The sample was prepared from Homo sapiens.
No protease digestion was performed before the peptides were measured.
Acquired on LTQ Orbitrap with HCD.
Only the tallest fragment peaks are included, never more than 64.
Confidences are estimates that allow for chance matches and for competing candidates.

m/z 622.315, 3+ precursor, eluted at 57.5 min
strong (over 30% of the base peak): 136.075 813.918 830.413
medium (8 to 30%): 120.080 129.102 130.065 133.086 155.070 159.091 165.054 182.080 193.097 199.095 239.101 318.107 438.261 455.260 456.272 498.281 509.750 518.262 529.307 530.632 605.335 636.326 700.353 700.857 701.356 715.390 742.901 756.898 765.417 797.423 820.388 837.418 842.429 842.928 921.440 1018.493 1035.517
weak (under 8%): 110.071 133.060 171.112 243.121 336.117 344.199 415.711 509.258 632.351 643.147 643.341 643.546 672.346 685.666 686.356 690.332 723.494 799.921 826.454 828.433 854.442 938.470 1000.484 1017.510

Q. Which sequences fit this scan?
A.
- SARLTWDPTSRQINGY, secure, 99%

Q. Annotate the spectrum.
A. 830.413 is b7, 136.075 is Imm-Y, 813.918 is b14(2+), 182.080 is y1, 239.101 is y2, 842.928 is b15(2+) iso1, 837.418 is y7, 529.307 is b5, 509.750 is y9-17(2+), 701.356 is b12(2+) iso2, 1018.493 is y9-17, 1035.517 is y9, 842.429 is b15(2+), 756.898 is b13(2+), 159.091 is Imm-W, 700.857 is b12(2+) iso1, 921.440 is y8-17, 820.388 is y7-17, 715.390 is b6, 700.353 is b12(2+), 518.262 is y9(2+), 636.326 is b11(2+), 938.470 is y8, 509.258 is y9-18(2+), 415.711 is b7(2+), 336.117 is y3-17, 1017.510 is y9-18

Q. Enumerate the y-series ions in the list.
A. y1, y2, y7, y8 and y9.

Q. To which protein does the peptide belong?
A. Collagen alpha-1(XIV) chain (COL14A1, Q05707), residues 550 to 565.

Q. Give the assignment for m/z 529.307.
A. At m/z 529.307: b5, corresponding to the first 5 residues (SARLT), charge 1+.

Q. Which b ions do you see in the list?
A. b5, b6, b7, b11, b12, b13, b14 and b15.